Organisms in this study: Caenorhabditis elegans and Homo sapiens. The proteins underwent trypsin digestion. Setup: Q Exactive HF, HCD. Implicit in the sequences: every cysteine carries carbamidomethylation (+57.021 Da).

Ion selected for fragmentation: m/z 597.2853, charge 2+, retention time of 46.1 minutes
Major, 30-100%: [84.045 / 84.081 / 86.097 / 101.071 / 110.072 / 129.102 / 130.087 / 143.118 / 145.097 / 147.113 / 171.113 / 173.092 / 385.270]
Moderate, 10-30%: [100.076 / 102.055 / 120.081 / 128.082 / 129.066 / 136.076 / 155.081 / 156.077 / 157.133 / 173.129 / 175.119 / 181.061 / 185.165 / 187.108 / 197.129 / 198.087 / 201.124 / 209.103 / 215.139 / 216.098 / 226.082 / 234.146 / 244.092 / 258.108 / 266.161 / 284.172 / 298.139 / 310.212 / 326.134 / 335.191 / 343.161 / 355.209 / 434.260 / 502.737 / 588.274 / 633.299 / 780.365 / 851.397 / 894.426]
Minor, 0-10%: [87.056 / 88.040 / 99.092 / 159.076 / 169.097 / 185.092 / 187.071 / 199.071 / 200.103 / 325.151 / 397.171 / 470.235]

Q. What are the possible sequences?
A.
#1 QDVAFYDAHK (prob. 0.99)

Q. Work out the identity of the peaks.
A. imm(H) (110.072), y1-H2O (129.102), y1 (147.113), a1 (101.071), imm(K-NH3) (84.081), imm(Q-NH3) (84.045), y1-NH3 (130.087), y2 (284.172), imm(F) (120.081), b2 (244.092), b2-H2O (226.082), imm(Y) (136.076), b3-NH3 (326.134), y5 (633.299), y2-H2O (266.161), y7 (851.397), y6 (780.365), y3 (355.209), p-H2O++ (588.274), b3 (343.161), a2 (216.098), y4 (470.235), imm(D) (88.040), b3-H2O (325.151), b4-NH3 (397.171)